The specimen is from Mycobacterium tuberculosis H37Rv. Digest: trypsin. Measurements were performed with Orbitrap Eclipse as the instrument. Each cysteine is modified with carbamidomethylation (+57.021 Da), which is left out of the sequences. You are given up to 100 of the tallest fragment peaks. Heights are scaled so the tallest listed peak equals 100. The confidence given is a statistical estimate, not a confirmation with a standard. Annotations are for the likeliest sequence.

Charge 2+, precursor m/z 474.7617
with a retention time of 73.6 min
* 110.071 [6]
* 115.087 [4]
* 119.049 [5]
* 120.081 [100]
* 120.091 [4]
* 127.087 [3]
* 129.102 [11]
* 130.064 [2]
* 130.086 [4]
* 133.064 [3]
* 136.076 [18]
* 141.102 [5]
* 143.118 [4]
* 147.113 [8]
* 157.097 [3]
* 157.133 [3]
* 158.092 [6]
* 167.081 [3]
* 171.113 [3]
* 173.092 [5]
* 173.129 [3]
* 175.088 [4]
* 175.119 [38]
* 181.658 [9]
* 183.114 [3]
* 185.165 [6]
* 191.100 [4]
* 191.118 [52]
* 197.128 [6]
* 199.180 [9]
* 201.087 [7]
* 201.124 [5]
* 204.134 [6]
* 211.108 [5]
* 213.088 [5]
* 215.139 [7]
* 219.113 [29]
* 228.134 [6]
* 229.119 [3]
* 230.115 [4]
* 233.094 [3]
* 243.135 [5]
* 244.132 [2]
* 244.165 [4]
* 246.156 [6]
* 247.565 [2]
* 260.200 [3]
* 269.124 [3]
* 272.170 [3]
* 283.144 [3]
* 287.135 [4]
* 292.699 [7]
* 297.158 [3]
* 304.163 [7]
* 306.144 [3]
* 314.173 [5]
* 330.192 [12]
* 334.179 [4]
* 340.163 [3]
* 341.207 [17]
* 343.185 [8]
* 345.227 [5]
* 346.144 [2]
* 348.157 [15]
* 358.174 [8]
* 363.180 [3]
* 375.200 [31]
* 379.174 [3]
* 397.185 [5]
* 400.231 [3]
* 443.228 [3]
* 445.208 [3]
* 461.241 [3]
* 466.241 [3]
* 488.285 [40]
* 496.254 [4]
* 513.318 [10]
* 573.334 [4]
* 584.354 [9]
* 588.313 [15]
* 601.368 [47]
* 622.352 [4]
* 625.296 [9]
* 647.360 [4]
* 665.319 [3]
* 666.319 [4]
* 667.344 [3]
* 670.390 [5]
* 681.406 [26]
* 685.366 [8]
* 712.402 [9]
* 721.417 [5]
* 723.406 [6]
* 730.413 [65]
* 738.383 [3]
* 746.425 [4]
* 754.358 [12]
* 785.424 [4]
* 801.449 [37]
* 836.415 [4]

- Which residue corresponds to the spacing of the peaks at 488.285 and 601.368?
  Gap 113.083: leucine or isoleucine (L/I), residue mass 113.084.

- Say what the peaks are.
  imm(F): 120.081
y1-NH3: 158.092
internal AE-CO: 173.092
y1: 175.119
a2: 191.118
internal AE: 201.087
internal EL-CO: 215.139
b2: 219.113
internal EL: 243.135
y2-NH3: 287.135
y2: 304.163
internal AEL: 314.173
b3: 348.157
y3-NH3: 358.174
y3: 375.200
b4-H2O: 443.228
b4: 461.241
y4: 488.285
y5: 601.368
y6-H2O: 712.402
y6: 730.413
y7: 801.449

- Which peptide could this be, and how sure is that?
  FAELLAER
Confidence: near certain